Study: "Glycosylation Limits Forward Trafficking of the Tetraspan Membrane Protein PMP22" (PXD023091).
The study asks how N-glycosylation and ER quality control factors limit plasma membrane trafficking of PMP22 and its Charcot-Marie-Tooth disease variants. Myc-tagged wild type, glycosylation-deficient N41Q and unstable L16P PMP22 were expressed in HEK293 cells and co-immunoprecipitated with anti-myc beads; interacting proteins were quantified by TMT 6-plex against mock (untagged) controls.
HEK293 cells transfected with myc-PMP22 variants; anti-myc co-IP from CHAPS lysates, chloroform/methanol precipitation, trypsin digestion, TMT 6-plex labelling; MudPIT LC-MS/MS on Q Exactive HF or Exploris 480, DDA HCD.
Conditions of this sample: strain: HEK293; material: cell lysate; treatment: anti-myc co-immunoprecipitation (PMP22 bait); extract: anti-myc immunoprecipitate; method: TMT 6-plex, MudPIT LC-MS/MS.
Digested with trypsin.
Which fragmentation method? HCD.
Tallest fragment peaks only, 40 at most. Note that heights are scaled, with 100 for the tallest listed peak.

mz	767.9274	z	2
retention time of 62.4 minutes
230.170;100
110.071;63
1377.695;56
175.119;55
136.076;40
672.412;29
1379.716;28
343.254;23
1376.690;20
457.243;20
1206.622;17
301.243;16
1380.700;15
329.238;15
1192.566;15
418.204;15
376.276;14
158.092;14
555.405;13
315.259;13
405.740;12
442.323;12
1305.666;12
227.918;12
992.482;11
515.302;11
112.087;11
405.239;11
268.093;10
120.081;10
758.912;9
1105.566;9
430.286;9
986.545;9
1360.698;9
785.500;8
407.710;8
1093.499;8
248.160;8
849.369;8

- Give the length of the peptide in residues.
  It has 12 residues.

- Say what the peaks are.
  y1 = 175.119 | y9 = 992.482 | y10 = 1105.566 | y11 = 1206.622 | b1 = 329.238 | b2 = 430.286 | b4 = 672.412 | b5 = 785.500 | y1-17 = 158.092 | a1 = 301.243 | imm R-17 = 112.087 | tag ion = 230.170

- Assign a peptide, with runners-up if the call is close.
  [TMT6plex]-VTLELSNGSMVR, probability 99%

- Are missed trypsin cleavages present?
  The peptide contains none.